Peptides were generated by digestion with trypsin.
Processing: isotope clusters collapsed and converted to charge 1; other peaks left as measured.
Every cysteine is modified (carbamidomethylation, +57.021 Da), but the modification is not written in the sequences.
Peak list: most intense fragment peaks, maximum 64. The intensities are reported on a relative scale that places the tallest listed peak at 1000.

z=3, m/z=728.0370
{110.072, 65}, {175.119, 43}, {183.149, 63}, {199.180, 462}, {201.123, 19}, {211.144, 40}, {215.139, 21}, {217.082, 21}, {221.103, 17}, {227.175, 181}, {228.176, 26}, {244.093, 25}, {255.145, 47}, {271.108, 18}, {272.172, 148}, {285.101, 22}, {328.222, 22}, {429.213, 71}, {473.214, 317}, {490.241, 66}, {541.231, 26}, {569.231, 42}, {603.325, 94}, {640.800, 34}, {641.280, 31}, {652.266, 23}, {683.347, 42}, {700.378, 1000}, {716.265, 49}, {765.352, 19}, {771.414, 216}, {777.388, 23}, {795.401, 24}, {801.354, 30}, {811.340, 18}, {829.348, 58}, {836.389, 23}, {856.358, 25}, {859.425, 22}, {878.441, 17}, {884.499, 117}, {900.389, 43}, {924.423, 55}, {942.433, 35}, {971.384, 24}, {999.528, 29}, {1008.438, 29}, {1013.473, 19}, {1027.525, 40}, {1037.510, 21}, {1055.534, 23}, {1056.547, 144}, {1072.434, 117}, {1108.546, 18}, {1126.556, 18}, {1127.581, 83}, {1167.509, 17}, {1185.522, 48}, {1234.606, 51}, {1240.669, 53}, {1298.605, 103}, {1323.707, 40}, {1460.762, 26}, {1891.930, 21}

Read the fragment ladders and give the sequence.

A neutral mass of 2181.089 Da follows from the precursor at m/z 728.0370 with charge 3+.

Starting from water plus a proton (19.018), the y series reads from the C-terminus:
y1 175.119: +156.101 = R
y2 272.172: +97.053 = P
y 490.241: +218.069 = a gap that may be A + M(+15.99), or M + S (this step gives no order)
y 603.325: +113.084 = L/I
y 700.378: +97.053 = P
y 771.414: +71.036 = A
y 884.499: +113.085 = L/I
y 999.528: +115.029 = D
y 1056.547: +57.019 = G
y 1127.581: +71.034 = A
y 1240.669: +113.088 = L/I
From the final y ion to the full peptide (MH+): 941.43 = a gap of unknown composition

We read the b series from the N-terminus, starting from a proton (1.007):
b2 227.175: +226.168 = maybe L/I + L/I
b3 328.222: +101.047 = T
b 795.401: +467.179 = a gap of unknown composition
b 942.433: +147.032 = M(+15.99)
b 1126.556: +184.123 = a gap that may be A + L/I (this step gives no order)
b 1298.605: +172.049 = a gap that may be D + G (this step gives no order)

That gives {226.168}T{467.179}M(+15.99)LAGDLAPL{218.069}PR; these steps do not settle the rest. Leu and Ile weigh the same, so both are written L.

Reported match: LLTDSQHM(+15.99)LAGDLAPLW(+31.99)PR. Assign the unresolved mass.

Gap 226.168 -> LL (226.168)
Gap 467.179 -> DSQH (467.176)
Gap 218.069 -> W(+31.99) (218.069)
Total: 2181.089 Da calculated, 2181.089 Da from the precursor.

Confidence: 90%
Peak identities: 175.119 [y1], 272.172 [y2], 490.241 [y3], 603.325 [y4], 700.378 [y5], 771.414 [y6], 884.499 [y7], 999.528 [y8], 1056.547 [y9], 1127.581 [y10], 1240.669 [y11], 227.175 [b2], 328.222 [b3], 795.401 [b7], 942.433 [b8], 1126.556 [b10], 1298.605 [b12], 255.145 [y2-NH3], 473.214 [y3-NH3], 683.347 [y5-NH3], 1323.707 [y12-CH4SO], 1460.762 [y13-CH4SO], 1891.930 [y17-CH4SO], 777.388 [b7-H2O], 878.441 [b8-CH4SO], 924.423 [b8-H2O], 1037.510 [b9-H2O], 1108.546 [b10-H2O], 1234.606 [b12-CH4SO], 640.800 [b12-H2O^2], 199.180 [a2], 183.149 [PL-CO internal], 211.144 [PL internal], 215.139 [LT internal], 217.082 [TD internal], 244.093 [AGD internal], 285.101 [HM(+15.99) internal], 429.213 [PLW(+31.99) internal], 110.072 [imm H], 228.176 [b2+i]